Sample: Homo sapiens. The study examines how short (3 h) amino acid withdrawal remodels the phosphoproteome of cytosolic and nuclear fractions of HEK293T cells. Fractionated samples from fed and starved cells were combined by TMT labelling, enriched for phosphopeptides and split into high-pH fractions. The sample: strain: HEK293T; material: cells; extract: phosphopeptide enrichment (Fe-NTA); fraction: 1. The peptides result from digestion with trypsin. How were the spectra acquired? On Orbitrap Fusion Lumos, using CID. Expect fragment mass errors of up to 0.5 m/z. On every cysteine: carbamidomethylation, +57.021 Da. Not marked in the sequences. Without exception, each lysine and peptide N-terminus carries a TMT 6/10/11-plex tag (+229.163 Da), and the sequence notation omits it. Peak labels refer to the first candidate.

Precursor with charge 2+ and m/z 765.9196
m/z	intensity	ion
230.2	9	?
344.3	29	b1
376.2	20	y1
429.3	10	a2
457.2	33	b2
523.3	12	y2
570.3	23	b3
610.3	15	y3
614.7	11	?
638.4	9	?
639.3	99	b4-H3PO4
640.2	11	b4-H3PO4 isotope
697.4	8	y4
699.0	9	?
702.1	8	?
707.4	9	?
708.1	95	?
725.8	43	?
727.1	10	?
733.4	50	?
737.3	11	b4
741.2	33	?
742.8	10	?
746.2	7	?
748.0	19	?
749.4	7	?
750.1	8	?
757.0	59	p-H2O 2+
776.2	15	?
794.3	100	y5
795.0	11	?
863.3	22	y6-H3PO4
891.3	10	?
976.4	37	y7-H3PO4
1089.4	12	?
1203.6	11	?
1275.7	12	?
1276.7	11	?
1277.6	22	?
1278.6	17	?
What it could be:
1. NLLS(ph)PSSFK	0.99
PTMs: phosphorylation on S4; Formula: C61[13C]8H114N13[15N]2O21P; Precursor mass error: -0.9 ppm; Explained intensity: 52%; Backbone bonds with an ion: 8 of 8; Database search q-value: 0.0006; Protein match: Zinc finger homeobox protein 4 (ZFHX4, Q86UP3); Position in protein: 2721-2729; Precursor neutral mass: 1529.825 Da; Order not shown by the fragments: none